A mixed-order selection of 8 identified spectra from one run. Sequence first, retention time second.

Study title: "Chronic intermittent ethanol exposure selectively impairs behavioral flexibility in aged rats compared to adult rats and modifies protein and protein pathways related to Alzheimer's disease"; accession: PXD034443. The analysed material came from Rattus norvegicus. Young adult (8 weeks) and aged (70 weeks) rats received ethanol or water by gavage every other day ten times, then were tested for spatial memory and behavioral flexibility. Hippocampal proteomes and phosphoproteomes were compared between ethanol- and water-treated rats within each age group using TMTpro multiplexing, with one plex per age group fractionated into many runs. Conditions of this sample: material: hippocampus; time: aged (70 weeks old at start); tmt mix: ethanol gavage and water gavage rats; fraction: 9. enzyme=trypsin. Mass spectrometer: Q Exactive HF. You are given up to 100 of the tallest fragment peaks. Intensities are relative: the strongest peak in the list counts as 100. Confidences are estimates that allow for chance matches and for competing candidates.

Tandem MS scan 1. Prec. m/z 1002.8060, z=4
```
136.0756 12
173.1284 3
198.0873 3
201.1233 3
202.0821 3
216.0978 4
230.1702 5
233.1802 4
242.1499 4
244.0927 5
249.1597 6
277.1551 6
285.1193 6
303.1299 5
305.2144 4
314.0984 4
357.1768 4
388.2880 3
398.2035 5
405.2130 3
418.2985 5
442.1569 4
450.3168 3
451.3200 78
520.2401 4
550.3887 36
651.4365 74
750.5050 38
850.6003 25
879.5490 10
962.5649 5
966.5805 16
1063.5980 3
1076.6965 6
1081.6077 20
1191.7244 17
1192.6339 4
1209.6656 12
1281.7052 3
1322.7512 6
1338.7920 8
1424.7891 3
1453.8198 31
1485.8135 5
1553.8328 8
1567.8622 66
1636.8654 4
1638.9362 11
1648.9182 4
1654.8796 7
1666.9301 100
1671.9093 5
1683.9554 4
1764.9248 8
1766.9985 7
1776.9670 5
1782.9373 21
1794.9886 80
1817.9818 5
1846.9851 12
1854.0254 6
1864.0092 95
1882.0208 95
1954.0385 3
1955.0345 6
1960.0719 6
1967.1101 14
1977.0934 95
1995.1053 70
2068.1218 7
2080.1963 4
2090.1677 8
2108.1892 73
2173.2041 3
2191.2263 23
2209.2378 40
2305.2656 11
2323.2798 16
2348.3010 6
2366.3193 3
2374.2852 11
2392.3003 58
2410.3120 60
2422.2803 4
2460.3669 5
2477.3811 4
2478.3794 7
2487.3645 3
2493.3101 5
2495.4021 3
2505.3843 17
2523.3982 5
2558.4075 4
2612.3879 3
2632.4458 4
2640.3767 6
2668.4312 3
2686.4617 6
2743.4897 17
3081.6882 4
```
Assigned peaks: 451.3200: y_1 +K[TMTpro], 550.3887: y_2 +V, 651.4365: y_3 +T, 750.5050: y_4 +V, 879.5490: y_5 +E, 966.5805: y_6 +S, 1081.6077: y_7 +D, 1209.6656: y_8 +Q, 1322.7512: y_9 +L, 1485.8135: y_10 +Y, 418.2985: b_1 +[TMTpro]-L, 850.6003: b_2 +K[TMTpro], 1076.6965: b_4 +PE, 1191.7244: b_5 +D, 1338.7920: b_6 +F, 1453.8198: b_7 +D, 1567.8622: b_8 +N, 1666.9301: b_9 +V, 1794.9886: b_10 +Q, 1882.0208: b_11 +S, 1995.1053: b_12 +L, 2108.1892: b_13 +L, 2209.2378: b_14 +T, 2323.2798: b_15 +N, 2410.3120: b_16 +S, 2523.3982: b_17 +I, 2686.4617: b_18 +Y, 1063.5980: y_7-H2O, 1192.6339: y_8-NH3, 1782.9373: y_13-NH3, 1648.9182: b_9-H2O, 1776.9670: b_10-H2O, 1864.0092: b_11-H2O, 1977.0934: b_12-H2O, 2090.1677: b_13-H2O, 2191.2263: b_14-H2O, 2305.2656: b_15-H2O, 2392.3003: b_16-H2O, 2505.3843: b_17-H2O, 2668.4312: b_18-H2O, 1638.9362: a_9, 1766.9985: a_10, 1854.0254: a_11, 1967.1101: a_12, 2080.1963: a_13, 2495.4021: a_17, 173.1284: internal SL-CO, 198.0873: internal QS-H2O, 201.1233: internal SL, 202.0821: internal NS, 216.0978: internal QS, 242.1499: internal LQ, 244.0927: internal QD, 249.1597: internal IY-CO, 277.1551: internal IY, 285.1193: internal TNS-H2O, 303.1299: internal TNS, 357.1768: internal LQD, 405.2130: internal YLQ, 520.2401: internal YLQD, 136.0756: imm. Y, 305.2144: cleaved tag
Best hit: [TMTpro]-LK[TMTpro]PEDFDNVQSLLTNSIYLQDSEVTVK[TMTpro] (very strong)
tR = 96.7 min

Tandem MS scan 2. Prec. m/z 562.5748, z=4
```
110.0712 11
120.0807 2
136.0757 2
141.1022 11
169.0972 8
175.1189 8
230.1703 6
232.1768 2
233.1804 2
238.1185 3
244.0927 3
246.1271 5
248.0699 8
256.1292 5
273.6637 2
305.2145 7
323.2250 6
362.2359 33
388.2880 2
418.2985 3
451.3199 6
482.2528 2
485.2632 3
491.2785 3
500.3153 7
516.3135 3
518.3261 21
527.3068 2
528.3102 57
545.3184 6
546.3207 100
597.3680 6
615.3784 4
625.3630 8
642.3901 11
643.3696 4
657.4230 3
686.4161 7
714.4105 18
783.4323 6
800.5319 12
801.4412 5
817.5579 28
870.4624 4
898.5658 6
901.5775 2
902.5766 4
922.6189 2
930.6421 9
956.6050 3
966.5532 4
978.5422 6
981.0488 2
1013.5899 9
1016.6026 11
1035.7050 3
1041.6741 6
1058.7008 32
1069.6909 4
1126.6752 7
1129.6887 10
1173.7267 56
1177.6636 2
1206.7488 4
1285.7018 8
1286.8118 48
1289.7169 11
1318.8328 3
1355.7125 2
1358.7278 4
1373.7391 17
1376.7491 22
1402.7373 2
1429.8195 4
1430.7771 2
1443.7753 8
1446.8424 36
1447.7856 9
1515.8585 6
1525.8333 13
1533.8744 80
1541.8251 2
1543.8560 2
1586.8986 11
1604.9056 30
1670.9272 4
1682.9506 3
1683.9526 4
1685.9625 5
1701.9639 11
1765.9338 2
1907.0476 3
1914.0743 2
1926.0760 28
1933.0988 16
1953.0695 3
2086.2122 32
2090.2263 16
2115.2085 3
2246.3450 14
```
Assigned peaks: 175.1189: y_1 +R, 817.5579: y_4 +PIK[TMTpro], 930.6421: y_5 +L, 1058.7008: y_6 +Q, 1173.7267: y_7 +D, 1286.8118: y_8 +I, 1446.8424: y_9 +C[Carbamidomethyl], 1533.8744: y_10 +S, 1604.9056: y_11 +A, 1701.9639: y_12 +P, 362.2359: b_1 +[TMTpro]-G, 546.3207: b_3 +PS, 643.3696: b_4 +P, 714.4105: b_5 +A, 801.4412: b_6 +S, 800.5319: y_4-NH3, 1041.6741: y_6-NH3, 1429.8195: y_9-NH3, 1515.8585: y_10-H2O, 1586.8986: y_11-H2O, 1683.9526: y_12-H2O, 528.3102: b_3-H2O, 625.3630: b_4-H2O, 783.4323: b_6-H2O, 518.3261: a_3, 615.3784: a_4, 686.4161: a_5, 141.1022: internal PA-CO, 169.0972: internal PA, 238.1185: internal SPA-H2O, 244.0927: internal DQ, 248.0699: internal SC[Carbamidomethyl], 256.1292: internal SPA, 305.2145: cleaved tag
Best hit: [TMTpro]-GPSPASC[Carbamidomethyl]IDQLPIK[TMTpro]R (very strong)
tR = 59.7 min

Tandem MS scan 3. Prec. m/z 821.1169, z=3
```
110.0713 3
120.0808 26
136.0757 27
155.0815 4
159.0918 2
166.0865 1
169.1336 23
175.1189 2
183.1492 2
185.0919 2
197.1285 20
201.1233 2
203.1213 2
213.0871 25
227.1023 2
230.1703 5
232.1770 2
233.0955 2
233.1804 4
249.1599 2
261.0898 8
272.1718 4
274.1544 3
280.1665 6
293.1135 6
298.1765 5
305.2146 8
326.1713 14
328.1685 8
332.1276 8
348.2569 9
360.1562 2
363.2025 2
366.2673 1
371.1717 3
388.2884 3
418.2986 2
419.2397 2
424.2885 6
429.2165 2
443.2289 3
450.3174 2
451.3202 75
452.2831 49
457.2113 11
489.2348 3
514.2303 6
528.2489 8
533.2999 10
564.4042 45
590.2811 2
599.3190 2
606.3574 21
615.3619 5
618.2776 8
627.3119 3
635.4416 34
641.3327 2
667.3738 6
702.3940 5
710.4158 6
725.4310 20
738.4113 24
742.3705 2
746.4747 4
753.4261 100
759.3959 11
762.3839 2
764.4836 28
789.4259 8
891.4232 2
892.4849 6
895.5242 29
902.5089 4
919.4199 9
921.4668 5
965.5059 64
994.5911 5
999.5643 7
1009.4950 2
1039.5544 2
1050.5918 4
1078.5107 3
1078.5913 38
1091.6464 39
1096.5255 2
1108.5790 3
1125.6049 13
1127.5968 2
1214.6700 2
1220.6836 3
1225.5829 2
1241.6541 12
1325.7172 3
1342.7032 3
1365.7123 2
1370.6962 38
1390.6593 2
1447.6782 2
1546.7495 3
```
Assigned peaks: 451.3202: y_1 +K[TMTpro], 564.4042: y_2 +I, 635.4416: y_3 +A, 764.4836: y_4 +E, 895.5242: y_5 +M, 994.5911: y_6 +V, 1091.6464: y_7 +P, 1220.6836: y_8 +E, 452.2831: b_1 +[TMTpro]-F, 606.3574: b_3 +PG, 753.4261: b_4 +F, 965.5059: b_6 +PD, 1078.5913: b_7 +L, 1241.6541: b_8 +Y, 1370.6962: b_9 +E, 746.4747: y_4-H2O, 424.2885: a_1, 725.4310: a_4, 1050.5918: a_7, 1342.7032: a_9, 155.0815: internal PG, 169.1336: internal PV-CO, 185.0919: internal PD-CO, 197.1285: internal PV, 213.0871: internal PD, 227.1023: internal EP, 233.0955: internal ME-CO, 261.0898: internal ME, 293.1135: internal YE, 326.1713: internal PDL, 328.1685: internal PVM, 332.1276: internal MEA, 360.1562: internal FPD, 457.2113: internal EPVM, 489.2348: internal PDLY, 514.2303: internal PGFPD, 528.2489: internal PVMEA, 618.2776: internal PDLYE, 627.3119: internal PGFPDL, 641.3327: internal PVMEAI, 120.0808: imm. F, 136.0757: imm. Y, 305.2146: cleaved tag
Best hit: [TMTpro]-FPGFPDLYEPVMEAIK[TMTpro] (very strong)
tR = 103.1 min

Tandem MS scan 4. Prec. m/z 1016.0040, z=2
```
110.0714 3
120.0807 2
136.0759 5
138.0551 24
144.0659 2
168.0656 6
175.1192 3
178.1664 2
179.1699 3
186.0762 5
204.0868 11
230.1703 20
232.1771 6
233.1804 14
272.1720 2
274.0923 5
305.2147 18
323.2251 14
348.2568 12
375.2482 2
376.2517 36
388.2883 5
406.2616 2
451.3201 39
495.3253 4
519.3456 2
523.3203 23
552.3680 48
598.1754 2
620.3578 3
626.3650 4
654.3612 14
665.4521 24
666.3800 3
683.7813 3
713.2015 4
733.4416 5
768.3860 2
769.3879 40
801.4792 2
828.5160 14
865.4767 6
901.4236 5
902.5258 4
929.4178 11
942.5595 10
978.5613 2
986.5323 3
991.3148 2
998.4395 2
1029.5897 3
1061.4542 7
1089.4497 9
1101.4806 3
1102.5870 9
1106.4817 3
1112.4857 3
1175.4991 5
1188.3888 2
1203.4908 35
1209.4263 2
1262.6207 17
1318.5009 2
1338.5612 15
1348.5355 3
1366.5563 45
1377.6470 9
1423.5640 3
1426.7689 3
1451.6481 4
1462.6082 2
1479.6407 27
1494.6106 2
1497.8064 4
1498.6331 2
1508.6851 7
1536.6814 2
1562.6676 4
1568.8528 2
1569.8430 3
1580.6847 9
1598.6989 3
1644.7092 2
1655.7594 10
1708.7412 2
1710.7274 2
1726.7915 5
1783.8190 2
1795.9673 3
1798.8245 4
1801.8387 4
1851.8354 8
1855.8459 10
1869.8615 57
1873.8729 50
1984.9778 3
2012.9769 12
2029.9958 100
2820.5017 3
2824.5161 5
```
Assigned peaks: 451.3201: y_1 +K[TMTpro], 552.3680: y_2 +T, 665.4521: y_3 +I, 828.5160: y_4 +Y, 942.5595: y_5 +N, 1102.5870: y_6 +C[Carbamidomethyl], 1262.6207: y_7 +C[Carbamidomethyl], 1377.6470: y_8 +D, 1508.6851: y_9 +M, 1655.7594: y_10 +F, 376.2517: b_1 +[TMTpro]-A, 523.3203: b_2 +F, 654.3612: b_3 +M, 769.3879: b_4 +D, 929.4178: b_5 +C[Carbamidomethyl], 1089.4497: b_6 +C[Carbamidomethyl], 1203.4908: b_7 +N, 1366.5563: b_8 +Y, 1479.6407: b_9 +I, 1580.6847: b_10 +T, 1348.5355: b_8-H2O, 1462.6082: b_9-NH3, 1562.6676: b_10-H2O, 348.2568: a_1, 495.3253: a_2, 626.3650: a_3, 901.4236: a_5, 1061.4542: a_6, 1175.4991: a_7, 1338.5612: a_8, 1451.6481: a_9, 598.1754: internal C[Carbamidomethyl]C[Carbamidomethyl]NY, 120.0807: imm. F, 136.0759: imm. Y, 305.2147: cleaved tag
Best hit: [TMTpro]-AFMDC[Carbamidomethyl]C[Carbamidomethyl]NYITK[TMTpro] (very strong)
tR = 68.8 min

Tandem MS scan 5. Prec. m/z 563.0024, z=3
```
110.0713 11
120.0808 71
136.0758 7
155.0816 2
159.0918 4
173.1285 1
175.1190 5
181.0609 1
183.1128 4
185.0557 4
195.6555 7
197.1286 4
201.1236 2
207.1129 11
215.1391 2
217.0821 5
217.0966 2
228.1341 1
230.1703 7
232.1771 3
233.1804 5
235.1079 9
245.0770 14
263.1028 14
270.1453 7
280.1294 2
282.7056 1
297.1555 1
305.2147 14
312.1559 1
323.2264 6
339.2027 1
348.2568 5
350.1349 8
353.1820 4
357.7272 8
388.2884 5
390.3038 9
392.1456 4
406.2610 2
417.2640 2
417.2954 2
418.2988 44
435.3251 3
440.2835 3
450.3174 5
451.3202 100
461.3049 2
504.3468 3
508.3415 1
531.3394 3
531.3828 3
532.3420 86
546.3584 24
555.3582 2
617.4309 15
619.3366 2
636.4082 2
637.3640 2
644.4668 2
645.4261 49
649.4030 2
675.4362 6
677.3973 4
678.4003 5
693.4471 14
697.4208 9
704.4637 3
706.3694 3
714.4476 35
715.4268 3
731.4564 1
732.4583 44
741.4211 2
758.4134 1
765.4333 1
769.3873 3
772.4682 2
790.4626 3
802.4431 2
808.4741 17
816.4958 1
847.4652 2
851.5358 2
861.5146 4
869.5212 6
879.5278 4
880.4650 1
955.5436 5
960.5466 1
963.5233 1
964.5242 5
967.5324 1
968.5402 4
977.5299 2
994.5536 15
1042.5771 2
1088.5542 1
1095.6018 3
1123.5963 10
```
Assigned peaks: 451.3202: y_1 +K[TMTpro], 282.7056: y_2++ +L, 693.4471: y_3 +E, 808.4741: y_4 +D, 955.5436: y_5 +F, 1042.5771: y_6 +S, 418.2988: b_1 +[TMTpro]-I, 532.3420: b_2 +N, 645.4261: b_3 +I, 732.4583: b_4 +S, 879.5278: b_5 +F, 994.5536: b_6 +D, 1123.5963: b_7 +E, 675.4362: y_3-H2O, 790.4626: y_4-H2O, 714.4476: b_4-H2O, 715.4268: b_4-NH3, 861.5146: b_5-H2O, 977.5299: b_6-NH3, 390.3038: a_1, 504.3468: a_2, 617.4309: a_3, 704.4637: a_4, 851.5358: a_5, 1095.6018: a_7, 173.1285: internal IS-CO, 183.1128: internal IS-H2O, 201.1236: internal IS, 207.1129: internal SF-CO, 217.0821: internal DE-CO, 217.0966: internal SF-H2O, 228.1341: internal NI, 235.1079: internal SF, 245.0770: internal DE, 263.1028: internal FD, 350.1349: internal SFD, 392.1456: internal FDE, 120.0808: imm. F, 305.2147: cleaved tag
Best hit: [TMTpro]-INISFDELK[TMTpro] (very strong)
tR = 84.4 min

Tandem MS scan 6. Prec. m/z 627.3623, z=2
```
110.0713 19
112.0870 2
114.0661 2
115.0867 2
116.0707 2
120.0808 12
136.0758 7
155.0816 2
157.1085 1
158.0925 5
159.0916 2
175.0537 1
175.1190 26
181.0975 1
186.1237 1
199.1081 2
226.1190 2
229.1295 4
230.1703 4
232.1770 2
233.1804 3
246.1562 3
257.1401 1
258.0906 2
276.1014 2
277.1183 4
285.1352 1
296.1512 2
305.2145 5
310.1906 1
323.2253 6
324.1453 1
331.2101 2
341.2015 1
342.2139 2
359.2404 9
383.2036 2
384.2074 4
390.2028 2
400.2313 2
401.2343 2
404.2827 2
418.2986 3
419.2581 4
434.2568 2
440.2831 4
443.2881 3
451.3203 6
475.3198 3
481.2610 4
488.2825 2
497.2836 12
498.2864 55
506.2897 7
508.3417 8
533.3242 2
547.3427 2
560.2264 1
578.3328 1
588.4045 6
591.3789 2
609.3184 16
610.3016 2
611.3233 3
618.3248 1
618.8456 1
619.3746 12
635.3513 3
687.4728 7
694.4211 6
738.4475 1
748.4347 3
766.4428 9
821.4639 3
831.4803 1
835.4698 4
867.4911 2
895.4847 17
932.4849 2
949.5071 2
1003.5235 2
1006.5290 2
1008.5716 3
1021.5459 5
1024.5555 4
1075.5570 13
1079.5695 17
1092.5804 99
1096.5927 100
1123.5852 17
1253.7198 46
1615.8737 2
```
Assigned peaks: 175.1190: y_1 +R, 246.1562: y_2 +A, 359.2404: y_3 +L, 488.2825: y_4 +E, 635.3513: y_5 +F, 748.4347: y_6 +I, 835.4698: y_7 +S, 419.2581: b_1 +[TMTpro]-N, 506.2897: b_2 +S, 619.3746: b_3 +I, 766.4428: b_4 +F, 895.4847: b_5 +E, 1008.5716: b_6 +L, 157.1085: y_1-H2O, 158.0925: y_1-NH3, 229.1295: y_2-NH3, 342.2139: y_3-NH3, 618.3248: y_5-NH3, 591.3789: a_3, 738.4475: a_4, 867.4911: a_5, 618.8456: prec-NH3++, 1253.7198: prec, 112.0870: imm. R-NH3, 120.0808: imm. F, 305.2145: cleaved tag
Best hit: [TMTpro]-NSIFELAR (very strong)
tR = 66.4 min

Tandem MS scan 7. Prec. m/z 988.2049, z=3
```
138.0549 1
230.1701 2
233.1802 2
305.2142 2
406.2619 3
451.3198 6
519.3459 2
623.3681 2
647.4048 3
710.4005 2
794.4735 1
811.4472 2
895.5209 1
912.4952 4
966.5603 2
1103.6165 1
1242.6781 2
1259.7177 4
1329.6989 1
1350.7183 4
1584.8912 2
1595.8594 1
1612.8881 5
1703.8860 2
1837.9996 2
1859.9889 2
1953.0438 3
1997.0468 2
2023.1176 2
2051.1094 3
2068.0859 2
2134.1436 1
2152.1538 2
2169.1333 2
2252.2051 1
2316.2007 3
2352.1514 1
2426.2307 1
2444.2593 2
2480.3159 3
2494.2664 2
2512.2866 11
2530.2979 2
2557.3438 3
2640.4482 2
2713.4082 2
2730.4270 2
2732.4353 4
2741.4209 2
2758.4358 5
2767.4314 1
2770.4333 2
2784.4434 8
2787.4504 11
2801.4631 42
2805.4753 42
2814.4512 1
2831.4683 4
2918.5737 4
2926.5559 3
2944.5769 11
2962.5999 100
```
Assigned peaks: 451.3198: y_1 +K[TMTpro], 623.3681: y_3 +GD, 710.4005: y_4 +S, 811.4472: y_5 +T, 912.4952: y_6 +T, 1350.7183: y_10, 1703.8860: y_14, 1859.9889: y_15 +R, 1997.0468: y_16 +H, 2068.0859: y_17 +A, 2169.1333: y_18 +T, 2316.2007: y_19 +F, 2444.2593: y_20 +Q, 2557.3438: y_21 +L, 406.2619: b_1 +[TMTpro]-T, 519.3459: b_2 +L, 647.4048: b_3 +Q, 794.4735: b_4 +F, 895.5209: b_5 +T, 966.5603: b_6 +A, 1103.6165: b_7 +H, 1259.7177: b_8 +R, 1612.8881: b_12, 1837.9996: b_14 +PQ, 2051.1094: b_16 +NV, 2152.1538: b_17 +T, 2512.2866: b_21, 2426.2307: y_20-H2O, 1595.8594: b_12-NH3, 2134.1436: b_17-H2O, 2494.2664: b_21-H2O, 1584.8912: a_12, 2023.1176: a_16, 2962.5999: prec, 305.2142: cleaved tag
Best hit: [TMTpro]-TLQFTAHRPAGQPQNVTTSGDK[TMTpro] (very strong)
tR = 40.0 min

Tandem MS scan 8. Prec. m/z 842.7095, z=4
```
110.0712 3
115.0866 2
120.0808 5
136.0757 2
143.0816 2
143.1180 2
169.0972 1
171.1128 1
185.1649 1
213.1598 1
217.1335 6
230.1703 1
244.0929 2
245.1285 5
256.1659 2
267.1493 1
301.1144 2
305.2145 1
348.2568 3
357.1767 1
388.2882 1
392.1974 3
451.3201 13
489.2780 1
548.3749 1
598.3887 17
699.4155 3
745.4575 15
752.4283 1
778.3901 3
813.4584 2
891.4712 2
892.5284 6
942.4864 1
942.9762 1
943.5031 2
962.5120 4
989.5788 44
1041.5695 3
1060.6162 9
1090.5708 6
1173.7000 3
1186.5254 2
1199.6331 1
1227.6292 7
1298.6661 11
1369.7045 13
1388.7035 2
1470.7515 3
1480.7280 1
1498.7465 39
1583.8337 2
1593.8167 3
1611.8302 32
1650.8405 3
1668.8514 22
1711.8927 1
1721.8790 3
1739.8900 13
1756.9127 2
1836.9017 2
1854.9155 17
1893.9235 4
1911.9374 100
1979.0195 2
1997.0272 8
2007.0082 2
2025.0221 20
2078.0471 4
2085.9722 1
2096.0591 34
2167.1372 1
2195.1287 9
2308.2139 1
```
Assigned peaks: 451.3201: y_1 +K[TMTpro], 598.3887: y_2 +F, 745.4575: y_3 +F, 892.5284: y_4 +F, 989.5788: y_5 +P, 1060.6162: y_6 +A, 1173.7000: y_7 +I, 778.3901: b_4, 891.4712: b_5 +L, 962.5120: b_6 +A, 1090.5708: b_7 +Q, 1227.6292: b_8 +H, 1298.6661: b_9 +A, 1369.7045: b_10 +A, 1498.7465: b_11 +E, 1611.8302: b_12 +I, 1668.8514: b_13 +G, 1739.8900: b_14 +A, 1854.9155: b_15 +D, 1911.9374: b_16 +G, 2025.0221: b_17 +I, 2096.0591: b_18 +A, 2195.1287: b_19 +V, 2308.2139: b_20 +I, 1480.7280: b_11-H2O, 1593.8167: b_12-H2O, 1650.8405: b_13-H2O, 1721.8790: b_14-H2O, 1836.9017: b_15-H2O, 1893.9235: b_16-H2O, 2007.0082: b_17-H2O, 2078.0471: b_18-H2O, 1199.6331: a_8, 1470.7515: a_11, 1583.8337: a_12, 1711.8927: a_14, 1997.0272: a_17, 2167.1372: a_19, 115.0866: internal AA-CO, 143.0816: internal AA, 143.1180: internal IG-CO, 169.0972: internal AP, 171.1128: internal IG, 185.1649: internal VI-CO, 213.1598: internal VI, 217.1335: internal PF-CO, 244.0929: internal GAD, 245.1285: internal PF, 301.1144: internal GADG, 357.1767: internal IGAD, 392.1974: internal PFF, 110.0712: imm. H, 120.0808: imm. F, 305.2145: cleaved tag
Best hit: [TMTpro]-ESQELAQHAAEIGADGIAVIAPFFFK[TMTpro] (very strong)
tR = 103.8 min